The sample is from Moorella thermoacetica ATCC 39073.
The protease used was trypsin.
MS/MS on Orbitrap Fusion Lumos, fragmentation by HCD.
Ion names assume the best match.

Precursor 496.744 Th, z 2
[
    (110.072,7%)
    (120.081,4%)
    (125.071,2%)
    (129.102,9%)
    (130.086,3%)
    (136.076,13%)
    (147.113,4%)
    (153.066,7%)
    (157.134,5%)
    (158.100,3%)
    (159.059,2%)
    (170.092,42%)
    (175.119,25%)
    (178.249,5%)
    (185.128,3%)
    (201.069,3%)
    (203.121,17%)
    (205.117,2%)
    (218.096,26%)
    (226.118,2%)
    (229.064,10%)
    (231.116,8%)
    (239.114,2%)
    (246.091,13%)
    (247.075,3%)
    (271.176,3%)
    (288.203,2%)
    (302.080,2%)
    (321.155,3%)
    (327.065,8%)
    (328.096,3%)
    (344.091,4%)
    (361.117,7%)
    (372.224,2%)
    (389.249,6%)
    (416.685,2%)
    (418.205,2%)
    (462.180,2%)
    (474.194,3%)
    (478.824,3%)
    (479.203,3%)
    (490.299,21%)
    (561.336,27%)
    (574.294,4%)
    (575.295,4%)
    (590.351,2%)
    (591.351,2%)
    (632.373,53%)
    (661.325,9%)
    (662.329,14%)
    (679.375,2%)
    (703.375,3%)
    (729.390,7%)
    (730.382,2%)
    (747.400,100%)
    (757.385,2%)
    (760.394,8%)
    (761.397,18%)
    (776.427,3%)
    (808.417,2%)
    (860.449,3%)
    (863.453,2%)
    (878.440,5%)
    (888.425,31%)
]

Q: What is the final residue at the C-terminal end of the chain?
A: R, arginine.

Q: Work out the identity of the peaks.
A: {"y1": 175.119, "y2": 288.203, "y3": 389.249, "y4": 490.299, "y5": 561.336, "y6": 632.373, "y7": 747.400, "y8": 878.440, "b2": 246.091, "b3": 361.117, "y2-NH3": 271.176, "y3-NH3": 372.224, "y7-H2O": 729.390, "b2-NH3": 229.064, "b3-NH3": 344.091, "a2": 218.096, "int MD": 247.075}

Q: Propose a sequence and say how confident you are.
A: NMDAATTLR (prob. 99%)
Probably co-isolated: MVVSGVAGDR/2 at m/z 495.76, with b2 231.116, y4 418.205, y6 574.294, y7 661.325, y8 760.394